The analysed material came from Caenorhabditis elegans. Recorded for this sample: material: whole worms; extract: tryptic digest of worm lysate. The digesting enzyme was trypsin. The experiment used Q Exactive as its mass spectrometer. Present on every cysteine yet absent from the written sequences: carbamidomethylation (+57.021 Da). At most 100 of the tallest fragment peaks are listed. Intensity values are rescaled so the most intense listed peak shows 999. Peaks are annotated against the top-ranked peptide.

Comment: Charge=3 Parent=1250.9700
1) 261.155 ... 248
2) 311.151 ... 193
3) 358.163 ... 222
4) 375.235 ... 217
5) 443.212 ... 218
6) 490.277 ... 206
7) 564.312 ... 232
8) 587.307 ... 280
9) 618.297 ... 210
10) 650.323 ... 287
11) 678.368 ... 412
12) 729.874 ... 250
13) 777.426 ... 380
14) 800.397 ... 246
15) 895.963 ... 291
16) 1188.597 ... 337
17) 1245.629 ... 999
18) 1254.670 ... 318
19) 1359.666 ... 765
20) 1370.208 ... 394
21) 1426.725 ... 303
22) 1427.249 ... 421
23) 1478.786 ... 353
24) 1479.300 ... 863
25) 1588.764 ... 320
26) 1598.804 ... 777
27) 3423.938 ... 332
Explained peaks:
m/z 261.155: y2 +NK
m/z 564.312: y5 +FGV
m/z 678.368: y6 +N
m/z 777.426: y7 +V
m/z 1245.629: y11
m/z 1359.666: y12 +N
m/z 729.874: y13++ +V
m/z 443.212: b4
Peptide: VVDELTNELSYIKDQITTTEVNMSHIVNFGVNK 0.90
Modified residues: none | Molecular formula: C164H264N42O56S | Calculated monoisotopic mass: 3749.8822 Da | Error: +1.6 ppm | Bond coverage: 8 of 32 | Protein match: Probable prefoldin subunit 3 (pfd-3, O18054) | Protein positions: 141-173 | Observed mass: 3749.888 Da